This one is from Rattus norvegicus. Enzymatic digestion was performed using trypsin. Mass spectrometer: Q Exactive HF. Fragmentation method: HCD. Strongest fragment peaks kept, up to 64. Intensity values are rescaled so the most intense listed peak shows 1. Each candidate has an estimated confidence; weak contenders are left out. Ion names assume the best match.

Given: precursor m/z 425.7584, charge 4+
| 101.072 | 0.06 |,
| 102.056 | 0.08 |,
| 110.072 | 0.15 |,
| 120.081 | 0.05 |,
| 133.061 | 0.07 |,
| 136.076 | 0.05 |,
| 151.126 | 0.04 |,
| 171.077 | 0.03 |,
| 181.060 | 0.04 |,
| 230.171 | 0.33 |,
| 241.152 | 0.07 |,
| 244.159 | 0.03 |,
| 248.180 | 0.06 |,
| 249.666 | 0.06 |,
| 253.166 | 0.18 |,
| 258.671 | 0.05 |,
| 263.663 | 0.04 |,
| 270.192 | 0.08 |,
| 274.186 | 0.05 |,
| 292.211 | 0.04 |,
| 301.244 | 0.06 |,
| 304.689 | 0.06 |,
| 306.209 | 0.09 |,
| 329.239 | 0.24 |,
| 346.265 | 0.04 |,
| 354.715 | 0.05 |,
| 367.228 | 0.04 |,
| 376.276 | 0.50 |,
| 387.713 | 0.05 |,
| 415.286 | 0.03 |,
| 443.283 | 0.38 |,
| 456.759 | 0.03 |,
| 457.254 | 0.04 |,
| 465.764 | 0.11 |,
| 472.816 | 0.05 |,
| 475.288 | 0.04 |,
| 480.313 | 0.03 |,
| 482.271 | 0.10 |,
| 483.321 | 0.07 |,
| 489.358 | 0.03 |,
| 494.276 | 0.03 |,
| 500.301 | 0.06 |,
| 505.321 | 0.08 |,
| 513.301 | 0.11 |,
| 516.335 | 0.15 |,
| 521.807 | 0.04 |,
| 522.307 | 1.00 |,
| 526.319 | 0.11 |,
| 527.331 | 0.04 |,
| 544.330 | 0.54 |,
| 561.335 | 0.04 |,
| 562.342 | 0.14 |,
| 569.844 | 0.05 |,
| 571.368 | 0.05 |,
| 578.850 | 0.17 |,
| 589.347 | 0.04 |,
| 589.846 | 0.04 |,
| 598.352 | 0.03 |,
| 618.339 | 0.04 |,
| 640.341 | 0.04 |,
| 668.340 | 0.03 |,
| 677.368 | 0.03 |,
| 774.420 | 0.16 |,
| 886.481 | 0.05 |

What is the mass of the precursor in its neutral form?
Evaluating 4 × (m/z − 1.00728) gives 1699.004 Da.

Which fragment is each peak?
102.056 imm E
230.171 cleaved tag
244.159 y2-18^2+
253.166 y2^2+
270.192 internal-IR
301.244 a1
329.239 b1
376.276 y1
387.713 y5^2+
415.286 a2
443.283 b2
456.759 y6-18^2+
457.254 y6-17^2+
465.764 y6^2+
482.271 internal-IRPD
505.321 y2
513.301 y7-18^2+
516.335 a3
522.307 y7^2+
526.319 b3-18
544.330 b3
561.335 b8-17^2+
562.342 y3
569.844 b8^2+
578.850 y8^2+
589.347 b9-18^2+
589.846 b9-17^2+
598.352 b9^2+
677.368 y4
774.420 y5

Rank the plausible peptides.
(+229.16)-VNTLIRPDGEK(+229.16) (prob. 99%)

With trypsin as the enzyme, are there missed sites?
None were missed.

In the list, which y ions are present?
y1, y2, y3, y4, y5, y6, y7 and y8.

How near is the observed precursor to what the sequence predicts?
Theoretical m/z = 425.7581, thus error = +0.6 ppm.